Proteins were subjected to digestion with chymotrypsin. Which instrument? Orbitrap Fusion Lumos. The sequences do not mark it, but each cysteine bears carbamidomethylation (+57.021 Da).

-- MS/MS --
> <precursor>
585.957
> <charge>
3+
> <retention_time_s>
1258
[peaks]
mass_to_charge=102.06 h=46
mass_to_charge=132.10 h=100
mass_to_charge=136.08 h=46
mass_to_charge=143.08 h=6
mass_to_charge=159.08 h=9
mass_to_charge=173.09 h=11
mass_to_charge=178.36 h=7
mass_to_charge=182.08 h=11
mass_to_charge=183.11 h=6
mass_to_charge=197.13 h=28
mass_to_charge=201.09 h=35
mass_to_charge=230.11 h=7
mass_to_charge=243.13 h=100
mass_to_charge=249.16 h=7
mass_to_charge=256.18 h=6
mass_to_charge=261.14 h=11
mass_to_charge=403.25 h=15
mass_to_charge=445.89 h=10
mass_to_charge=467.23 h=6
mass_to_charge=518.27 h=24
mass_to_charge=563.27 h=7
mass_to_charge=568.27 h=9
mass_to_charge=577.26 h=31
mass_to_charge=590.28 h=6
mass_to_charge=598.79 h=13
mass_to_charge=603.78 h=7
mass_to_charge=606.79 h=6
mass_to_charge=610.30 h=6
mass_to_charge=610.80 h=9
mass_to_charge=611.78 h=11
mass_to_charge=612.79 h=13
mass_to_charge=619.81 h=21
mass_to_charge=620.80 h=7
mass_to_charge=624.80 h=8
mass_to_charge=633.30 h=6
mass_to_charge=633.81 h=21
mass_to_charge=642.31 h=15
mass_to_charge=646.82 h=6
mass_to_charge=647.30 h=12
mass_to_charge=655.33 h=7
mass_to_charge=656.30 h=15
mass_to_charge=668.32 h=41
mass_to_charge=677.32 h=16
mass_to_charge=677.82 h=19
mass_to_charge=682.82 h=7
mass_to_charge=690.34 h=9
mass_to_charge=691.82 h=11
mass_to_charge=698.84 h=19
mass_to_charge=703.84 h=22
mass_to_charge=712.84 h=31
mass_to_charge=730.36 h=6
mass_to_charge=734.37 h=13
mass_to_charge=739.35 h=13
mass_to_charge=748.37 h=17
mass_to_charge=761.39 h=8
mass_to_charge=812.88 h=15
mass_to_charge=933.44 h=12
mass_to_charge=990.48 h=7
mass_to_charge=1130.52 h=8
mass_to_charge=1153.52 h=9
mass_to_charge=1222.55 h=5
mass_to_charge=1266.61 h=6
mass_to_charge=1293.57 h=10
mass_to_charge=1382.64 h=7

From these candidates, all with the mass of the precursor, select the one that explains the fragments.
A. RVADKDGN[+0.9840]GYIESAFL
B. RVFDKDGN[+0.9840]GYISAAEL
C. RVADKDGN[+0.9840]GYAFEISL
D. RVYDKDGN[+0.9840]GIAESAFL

B
Matching the b and y ions to the spectrum gives 5 for A, 16 for B, 3 for C and 5 for D.

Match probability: 95%
Assignments: 102.06 (imm. E); 132.10 (y1); 136.08 (imm. Y); 143.08 (int(AA)); 159.08 (int(SA)); 173.09 (int(AE-CO)); 201.09 (int(AE)); 230.11 (int(SAA)); 243.13 (y2-H2O); 256.18 (b2); 261.14 (y2); 403.25 (b3); 467.23 (b8++); 518.27 (b4); 568.27 (b10-H2O++); 577.26 (b10++); 610.80 (y12-H2O++); 624.80 (b11-H2O++); 633.81 (b11++); 668.32 (b12-H2O++); 677.32 (b12++); 677.82 (b12++ isotope); 703.84 (b13-H2O++); 712.84 (b13++); 739.35 (b14-H2O++); 748.37 (b14++); 761.39 (b6); 812.88 (b15++); 933.44 (b8); 1153.52 (b10); 1266.61 (b11)